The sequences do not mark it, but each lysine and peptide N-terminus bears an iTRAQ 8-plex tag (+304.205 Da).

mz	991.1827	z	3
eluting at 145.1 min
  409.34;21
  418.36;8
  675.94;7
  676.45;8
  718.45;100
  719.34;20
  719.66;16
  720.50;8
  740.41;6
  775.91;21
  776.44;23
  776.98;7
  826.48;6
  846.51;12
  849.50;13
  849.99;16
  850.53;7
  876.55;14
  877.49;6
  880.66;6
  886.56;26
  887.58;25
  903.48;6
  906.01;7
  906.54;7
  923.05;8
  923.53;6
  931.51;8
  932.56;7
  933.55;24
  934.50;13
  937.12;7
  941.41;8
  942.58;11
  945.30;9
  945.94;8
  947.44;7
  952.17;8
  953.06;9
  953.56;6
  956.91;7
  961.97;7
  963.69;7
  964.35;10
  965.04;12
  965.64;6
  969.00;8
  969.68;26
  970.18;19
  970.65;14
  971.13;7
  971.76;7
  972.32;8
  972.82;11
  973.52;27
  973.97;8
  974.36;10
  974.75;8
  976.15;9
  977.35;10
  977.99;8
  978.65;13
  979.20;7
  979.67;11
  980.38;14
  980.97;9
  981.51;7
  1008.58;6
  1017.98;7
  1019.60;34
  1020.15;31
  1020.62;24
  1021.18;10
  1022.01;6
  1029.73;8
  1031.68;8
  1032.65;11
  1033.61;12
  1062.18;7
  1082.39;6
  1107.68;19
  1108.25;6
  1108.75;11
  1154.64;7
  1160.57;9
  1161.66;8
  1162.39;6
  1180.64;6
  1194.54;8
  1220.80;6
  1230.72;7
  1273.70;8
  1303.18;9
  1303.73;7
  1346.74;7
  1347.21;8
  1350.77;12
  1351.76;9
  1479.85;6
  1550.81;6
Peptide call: LSLM(+15.99)DQVSGVEAFLQVSQPPDPHR picked at isotope +1 - 90%
Calculated monoisotopic mass: 2969.5224 Da; Protein's organism: Mus musculus; Neutral mass: 2970.526 Da (M+1 peak)
Peaks accounted for: 409.34 (y3), 418.36 (b1), 718.45 (y6), 719.34 (y6 iso1), 775.91 (b12^2), 846.51 (y7), 849.50 (b13^2), 906.01 (b14^2), 933.55 (y8), 934.50 (y8 iso1), 970.18 (b15^2), 1008.58 (b6), 1019.60 (b16^2), 1032.65 (y9), 1107.68 (b7), 1160.57 (y10), 1161.66 (y10 iso1), 1273.70 (y11), 1350.77 (b10), 1351.76 (b10 iso1), 1479.85 (b11), 1550.81 (b12)

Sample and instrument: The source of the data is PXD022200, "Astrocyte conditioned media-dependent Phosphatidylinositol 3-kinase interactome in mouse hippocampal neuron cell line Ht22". Species: Mus musculus. The study asks which proteins bind neuronal PI3K in response to astrocyte-secreted signals. Sample conditions: strain: Ht22; material: cells; extract: PI3K p85 immunoprecipitate; mixed channels: astrocyte conditioned media x3, cell-free media x3, blocking-peptide negative control. Cleavage enzyme: trypsin. The measurements used Orbitrap Fusion as the mass spectrometer and CID for fragmentation. Expect fragment mass errors of up to 0.5 m/z.